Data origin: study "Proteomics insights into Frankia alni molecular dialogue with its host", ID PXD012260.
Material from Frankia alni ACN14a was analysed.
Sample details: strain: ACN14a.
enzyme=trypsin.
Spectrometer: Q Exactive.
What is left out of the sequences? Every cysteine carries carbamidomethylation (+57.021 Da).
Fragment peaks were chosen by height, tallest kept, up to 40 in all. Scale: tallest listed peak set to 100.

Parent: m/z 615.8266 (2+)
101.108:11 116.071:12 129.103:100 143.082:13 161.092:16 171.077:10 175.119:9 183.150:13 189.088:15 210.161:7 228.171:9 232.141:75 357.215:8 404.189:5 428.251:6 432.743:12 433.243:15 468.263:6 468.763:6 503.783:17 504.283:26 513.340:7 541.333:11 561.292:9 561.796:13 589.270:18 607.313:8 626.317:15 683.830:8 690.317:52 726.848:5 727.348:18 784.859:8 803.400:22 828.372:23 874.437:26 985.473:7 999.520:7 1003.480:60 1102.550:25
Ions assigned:
175.119	y(1)
232.141	y(2)
404.189	y(4)
589.270	y(6)
690.317	y(7)
803.400	y(8)
874.437	y(9)
1003.480	y(10)
1102.550	y(11)
228.171	b(2)
357.215	b(3)
428.251	b(4)
541.333	b(5)
999.520	b(10)
985.473	y(10)-H2O
210.161	b(2)-H2O
101.108	a(1)
513.340	a(5)
607.313	precursor-NH3 2+
Potential peptides:
1. KVEAITGQGN(+0.98)GR - 99%
Chemical formula: C50H87N17O19
Monoisotopic mass: 1229.6364 Da
Share of listed intensity explained: 51%
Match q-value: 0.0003
Protein match: Proteasome-associated ATPase (arc, Q0RLU1)
Location: 306-317
Taxon: Frankia alni
Residues the ladder does not order: G7-Q8, G9-N10